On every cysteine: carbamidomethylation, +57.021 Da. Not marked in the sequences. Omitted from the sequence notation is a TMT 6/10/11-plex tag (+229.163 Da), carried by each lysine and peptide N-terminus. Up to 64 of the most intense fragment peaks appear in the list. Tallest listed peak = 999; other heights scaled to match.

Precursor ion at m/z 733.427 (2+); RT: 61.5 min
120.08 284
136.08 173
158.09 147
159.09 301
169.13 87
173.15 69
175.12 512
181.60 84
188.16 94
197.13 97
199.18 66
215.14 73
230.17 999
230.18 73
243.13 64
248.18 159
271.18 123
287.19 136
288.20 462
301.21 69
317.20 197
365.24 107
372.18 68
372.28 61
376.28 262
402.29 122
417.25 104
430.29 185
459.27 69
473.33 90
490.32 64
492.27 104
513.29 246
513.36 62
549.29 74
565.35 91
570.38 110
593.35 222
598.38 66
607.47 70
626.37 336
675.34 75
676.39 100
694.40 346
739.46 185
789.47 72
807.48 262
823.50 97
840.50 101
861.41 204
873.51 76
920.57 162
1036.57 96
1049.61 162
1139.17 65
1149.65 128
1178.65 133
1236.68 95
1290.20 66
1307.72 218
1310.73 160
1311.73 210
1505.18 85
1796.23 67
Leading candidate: SLYTLLEEIR, probability 0.99
Theoretical neutral mass: 1464.8391 Da
Matched intensity: 50%
Bonds covered: 9 of 9
Assignments: {"230.17": "intact tag", "175.12": "y1", "288.20": "y2", "694.40": "b4", "807.48": "b5", "593.35": "b3", "317.20": "b1", "430.29": "b2", "136.08": "imm(Y)", "920.57": "b6", "1049.61": "b7", "158.09": "y1-NH3", "1178.65": "b8", "1149.65": "y9", "271.18": "y2-NH3", "402.29": "a2", "417.25": "y3", "676.39": "b4-H2O", "1036.57": "y8", "565.35": "a3", "873.51": "y7", "789.47": "b5-H2O", "372.18": "int LEE"}

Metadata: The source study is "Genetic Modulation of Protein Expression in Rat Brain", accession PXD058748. The material is from Rattus norvegicus. Sample conditions: material: whole brain. The proteins underwent trypsin digestion. Note that the data were acquired on Orbitrap Fusion with HCD fragmentation.